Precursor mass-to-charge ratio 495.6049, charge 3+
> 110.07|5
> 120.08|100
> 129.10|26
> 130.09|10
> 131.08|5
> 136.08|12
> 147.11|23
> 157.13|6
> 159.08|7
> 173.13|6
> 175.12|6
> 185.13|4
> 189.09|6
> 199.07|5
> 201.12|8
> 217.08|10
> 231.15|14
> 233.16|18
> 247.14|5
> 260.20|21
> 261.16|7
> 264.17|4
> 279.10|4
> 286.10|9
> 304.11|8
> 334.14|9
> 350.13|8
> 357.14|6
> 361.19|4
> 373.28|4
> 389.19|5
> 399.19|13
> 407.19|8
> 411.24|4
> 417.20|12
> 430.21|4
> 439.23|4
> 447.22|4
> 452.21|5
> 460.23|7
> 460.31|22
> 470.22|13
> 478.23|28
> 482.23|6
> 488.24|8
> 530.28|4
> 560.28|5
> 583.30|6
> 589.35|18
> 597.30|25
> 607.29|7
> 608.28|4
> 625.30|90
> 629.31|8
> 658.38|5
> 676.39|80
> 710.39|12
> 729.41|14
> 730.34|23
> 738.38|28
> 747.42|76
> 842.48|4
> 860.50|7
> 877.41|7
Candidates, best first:
1) KYDAFLASESLIK (0.99)
Formula: C69H109N15O21
Theoretical neutral mass: 1483.7922 Da
Share of listed intensity explained: 82%
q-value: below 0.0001
From protein: Large ribosomal subunit protein uL1 (RPL10A, P62906)
Species: Homo sapiens
Observed mass: 1483.793 Da
Order taken from the database: K1-D3
Fragment matches: 120.08 is Imm-F, 129.10 is y1-H2O, 130.09 is y1-NH3, 131.08 is internal-AS-CO, 136.08 is Imm-Y, 147.11 is y1, 157.13 is internal-LA-CO, 159.08 is internal-AS, 173.13 is internal-SL-CO, 185.13 is internal-LA, 189.09 is internal-SE-CO, 199.07 is internal-SE-H2O, 201.12 is internal-SL, 217.08 is internal-SE, 233.16 is internal-FL-CO, 260.20 is y2, 261.16 is internal-FL, 264.17 is a2, 279.10 is internal-YD, 286.10 is internal-SES-H2O, 304.11 is internal-SES, 334.14 is internal-DAF, 350.13 is internal-YDA, 373.28 is y3, 389.19 is b3-H2O, 407.19 is b3, 417.20 is internal-SESL, 447.22 is internal-DAFL, 460.31 is y4, 478.23 is b4, 589.35 is y5, 597.30 is a5, 607.29 is b5-H2O, 608.28 is b5-NH3, 625.30 is b5, 658.38 is y6-H2O, 676.39 is y6, 710.39 is a6, 729.41 is y7-H2O, 738.38 is b6, 747.42 is y7

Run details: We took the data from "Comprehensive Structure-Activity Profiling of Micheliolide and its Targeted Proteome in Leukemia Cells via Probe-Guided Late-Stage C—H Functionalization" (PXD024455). Organism(s): Homo sapiens. The enzyme used for digestion was trypsin. Run on Q Exactive Plus, fragmented with HCD.